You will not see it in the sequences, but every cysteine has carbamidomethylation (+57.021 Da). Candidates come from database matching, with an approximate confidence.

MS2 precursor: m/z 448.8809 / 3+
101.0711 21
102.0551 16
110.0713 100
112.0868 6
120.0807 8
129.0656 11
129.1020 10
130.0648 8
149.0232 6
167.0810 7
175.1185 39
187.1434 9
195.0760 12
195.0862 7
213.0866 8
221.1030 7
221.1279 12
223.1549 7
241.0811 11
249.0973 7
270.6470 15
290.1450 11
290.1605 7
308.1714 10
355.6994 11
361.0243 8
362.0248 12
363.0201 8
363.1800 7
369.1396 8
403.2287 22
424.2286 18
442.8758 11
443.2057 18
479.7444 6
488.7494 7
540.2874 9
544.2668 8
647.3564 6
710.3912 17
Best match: (-17.03)-QEQEHGLHIDR
Estimated confidence: 0.99
Other candidates: -
Calculated monoisotopic mass: 1343.6218 Da
Share of listed intensity explained: 71%
Backbone bonds with an ion: 8 of 10
Measured neutral mass: 1343.621 Da
Residues the ladder does not order: Q1-E2, G6-L7
Identified fragments: Imm-Q 101.0711 | Imm-E 102.0551 | Imm-H 110.0713 | Imm-R-17 112.0868 | y1 175.1185 | HG internal 195.0862 | a2 213.0866 | b2 241.0811 | y4^2 270.6470 | y2 290.1450 | HGL internal 308.1714 | y6^2 355.6994 | b3 369.1396 | y3 403.2287 | y7^2 424.2286 | p-18^3 442.8758 | p-17^3 443.2057 | y8-18^2 479.7444 | y8^2 488.7494 | y4 540.2874 | y9-17^2 544.2668 | y6 710.3912

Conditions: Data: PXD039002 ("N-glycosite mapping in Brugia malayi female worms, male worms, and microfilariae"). The sample derives from Brugia malayi. Recorded for this sample: material: whole worms; time: adult male; treatment: PNGase F deglycosylation in 18O water; extract: total tryptic peptides (no enrichment). The enzyme used for digestion was trypsin. The experiment used Q Exactive as its mass spectrometer.